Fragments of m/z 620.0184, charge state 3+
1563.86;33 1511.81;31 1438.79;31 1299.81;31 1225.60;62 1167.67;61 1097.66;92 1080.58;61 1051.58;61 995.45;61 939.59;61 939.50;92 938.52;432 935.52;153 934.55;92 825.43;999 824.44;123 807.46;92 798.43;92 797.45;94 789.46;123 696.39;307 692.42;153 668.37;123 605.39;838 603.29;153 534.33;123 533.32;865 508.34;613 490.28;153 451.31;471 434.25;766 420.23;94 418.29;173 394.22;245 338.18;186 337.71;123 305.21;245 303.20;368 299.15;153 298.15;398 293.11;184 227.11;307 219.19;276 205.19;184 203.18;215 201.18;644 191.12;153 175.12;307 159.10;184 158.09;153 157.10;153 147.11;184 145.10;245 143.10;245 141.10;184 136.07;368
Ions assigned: 825.43 -> b4, 533.32 -> b2, 605.39 -> y3, 434.25 -> b1, 508.34 -> y2, 451.31 -> y1, 938.52 -> b5, 136.07 -> immonium Y, 303.20 -> y3^2+, 696.39 -> b3, 293.11 -> internal-YE, 692.42 -> y4, 337.71 -> y4-18^2+, 807.46 -> y5, 1051.58 -> b6
Candidate peptides:
1) (itraq8)-EVYELLDSPGK(itraq8) (confident, 99%)
Monoisotopic mass: 1857.0345 Da
Mass error: -0.6 ppm
Explained intensity: 50%
Bonds covered: 10 of 10
Organism: Homo sapiens
Measured neutral mass: 1857.033 Da
Residues whose order the peaks leave open: none

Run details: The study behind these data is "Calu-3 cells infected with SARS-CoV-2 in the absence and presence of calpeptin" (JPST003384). The sample was obtained from Homo sapiens. The sample: strain: Calu-3; material: cells. Enzyme: trypsin. Data acquired on TripleTOF 5600.